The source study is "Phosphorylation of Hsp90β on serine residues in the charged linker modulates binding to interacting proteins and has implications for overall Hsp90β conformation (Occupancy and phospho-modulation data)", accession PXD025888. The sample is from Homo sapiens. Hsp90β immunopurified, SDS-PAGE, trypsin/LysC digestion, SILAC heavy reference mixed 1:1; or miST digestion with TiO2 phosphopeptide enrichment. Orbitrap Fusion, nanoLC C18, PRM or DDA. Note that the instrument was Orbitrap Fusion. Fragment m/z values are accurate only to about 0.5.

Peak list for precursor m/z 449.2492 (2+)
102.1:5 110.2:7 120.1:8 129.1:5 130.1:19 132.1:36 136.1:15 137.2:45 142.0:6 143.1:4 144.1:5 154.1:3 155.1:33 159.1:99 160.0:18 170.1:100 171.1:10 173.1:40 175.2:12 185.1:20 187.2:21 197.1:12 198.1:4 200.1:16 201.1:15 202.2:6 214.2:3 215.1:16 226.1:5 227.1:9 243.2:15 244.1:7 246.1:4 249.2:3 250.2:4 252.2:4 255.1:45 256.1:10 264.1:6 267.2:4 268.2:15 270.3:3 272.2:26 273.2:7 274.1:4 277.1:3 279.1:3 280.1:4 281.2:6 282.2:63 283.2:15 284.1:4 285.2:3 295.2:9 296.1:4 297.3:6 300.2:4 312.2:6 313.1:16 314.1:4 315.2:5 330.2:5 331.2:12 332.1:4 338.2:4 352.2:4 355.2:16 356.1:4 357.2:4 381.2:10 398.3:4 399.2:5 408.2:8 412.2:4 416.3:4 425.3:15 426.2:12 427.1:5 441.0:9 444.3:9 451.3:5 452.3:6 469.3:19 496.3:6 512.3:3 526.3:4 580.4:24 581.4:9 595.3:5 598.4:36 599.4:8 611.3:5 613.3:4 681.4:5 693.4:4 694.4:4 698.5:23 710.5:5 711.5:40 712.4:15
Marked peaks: y1-H2O 137.2, y1 155.1, y2-H2O 250.2, y2 268.2, a2 272.2, b2-H2O 282.2, b2 300.2, y3-NH3 338.2, y3 355.2, y3 isotope 356.1, y4-H2O 451.3, y4-NH3 452.3, y4 469.3, y5 598.4, y5 isotope 599.4, b5-NH3 613.3, y6-H2O 693.4, y6 711.5, y6 isotope 712.4
Plausible peptides:
  WLENSLK[Label:13C(6)15N(2)] (99%)
Mods: a heavy SILAC label on K7
Error: -1.0 ppm
Cleavages seen: 6 of 6
Residues the ladder does not order: none